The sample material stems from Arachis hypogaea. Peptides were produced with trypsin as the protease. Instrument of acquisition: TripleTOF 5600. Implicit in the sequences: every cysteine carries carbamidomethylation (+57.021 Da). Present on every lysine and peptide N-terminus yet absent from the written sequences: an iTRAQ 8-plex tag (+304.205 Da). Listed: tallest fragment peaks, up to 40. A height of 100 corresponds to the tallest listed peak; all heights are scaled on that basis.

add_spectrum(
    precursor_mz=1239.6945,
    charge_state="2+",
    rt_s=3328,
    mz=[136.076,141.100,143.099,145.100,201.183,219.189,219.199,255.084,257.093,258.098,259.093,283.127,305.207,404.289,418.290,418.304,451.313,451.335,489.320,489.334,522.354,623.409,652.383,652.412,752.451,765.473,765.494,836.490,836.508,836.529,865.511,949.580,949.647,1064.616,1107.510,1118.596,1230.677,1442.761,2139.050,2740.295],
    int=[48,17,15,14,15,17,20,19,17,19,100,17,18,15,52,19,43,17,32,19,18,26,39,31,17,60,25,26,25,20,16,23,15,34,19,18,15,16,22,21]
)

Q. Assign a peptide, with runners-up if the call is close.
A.
* LAYIALDYEQELETAK 99%

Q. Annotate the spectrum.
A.
- b4, 765.473
- b1, 418.290
- imm Y, 136.076
- y1, 451.313
- b3, 652.383
- b7, 1064.616
- y3, 623.409
- b5, 836.508
- b6, 949.580
- b2, 489.334
- intact tag, 305.207
- y2, 522.354
- y4, 752.451
- y5, 865.511
- precursor-H2O(2+), 1230.677

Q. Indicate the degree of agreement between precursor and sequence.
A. Expected m/z 1239.6830; deviation +9.3 ppm.

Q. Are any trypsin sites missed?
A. There are none.

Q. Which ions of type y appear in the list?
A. y1, y2, y3, y4 and y5.

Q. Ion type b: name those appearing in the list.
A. b1, b2, b3, b4, b5, b6 and b7.